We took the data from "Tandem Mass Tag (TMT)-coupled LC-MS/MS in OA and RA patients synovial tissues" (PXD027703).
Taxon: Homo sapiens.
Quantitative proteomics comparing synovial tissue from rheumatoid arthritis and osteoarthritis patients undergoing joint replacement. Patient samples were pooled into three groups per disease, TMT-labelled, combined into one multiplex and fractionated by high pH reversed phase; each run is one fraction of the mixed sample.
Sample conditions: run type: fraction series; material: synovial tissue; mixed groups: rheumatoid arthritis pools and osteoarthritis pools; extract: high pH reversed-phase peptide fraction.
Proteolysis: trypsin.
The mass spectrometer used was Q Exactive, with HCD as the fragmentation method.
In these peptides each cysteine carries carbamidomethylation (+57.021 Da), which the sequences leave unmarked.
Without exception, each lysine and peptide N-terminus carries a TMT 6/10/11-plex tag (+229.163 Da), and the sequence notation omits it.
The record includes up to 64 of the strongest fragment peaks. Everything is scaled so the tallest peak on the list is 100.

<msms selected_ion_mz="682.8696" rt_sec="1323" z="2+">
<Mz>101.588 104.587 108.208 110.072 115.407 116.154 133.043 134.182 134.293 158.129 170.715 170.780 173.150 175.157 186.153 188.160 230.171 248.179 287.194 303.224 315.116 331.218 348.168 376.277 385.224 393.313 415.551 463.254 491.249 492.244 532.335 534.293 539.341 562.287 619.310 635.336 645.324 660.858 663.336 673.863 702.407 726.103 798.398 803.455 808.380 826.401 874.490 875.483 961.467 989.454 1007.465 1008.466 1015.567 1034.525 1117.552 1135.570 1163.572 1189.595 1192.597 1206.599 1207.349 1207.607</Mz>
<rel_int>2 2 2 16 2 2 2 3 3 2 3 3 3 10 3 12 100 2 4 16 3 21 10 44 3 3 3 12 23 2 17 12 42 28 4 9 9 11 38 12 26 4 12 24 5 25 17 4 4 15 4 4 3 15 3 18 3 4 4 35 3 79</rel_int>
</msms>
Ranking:
1. TCATYYK [0.99]
PTMs: only the fixed ones
Elemental formula: C56[13C]8H99N11[15N]2O17S
Precursor mass error: +2.5 ppm
Intensity explained: 60%
Protein: Complement factor H (CFH, P08603)
Taxon: Homo sapiens
Precursor neutral mass: 1363.725 Da
Peptide ends: one end was not made by the enzyme
Residues the ladder does not order: none
Peak labels:
230.171	tag ion
376.277	y1
539.341	y2
663.336	b4
562.287	b3
702.407	y3
826.401	b5
803.455	y4
491.249	b2
331.218	b1
874.490	y5
303.224	a1
1034.525	y6
989.454	b6
463.254	a2
534.293	a3
673.863	prec-H2O(2+)
645.324	b4-H2O
808.380	b5-H2O
961.467	a6
133.043	immonium C(cam)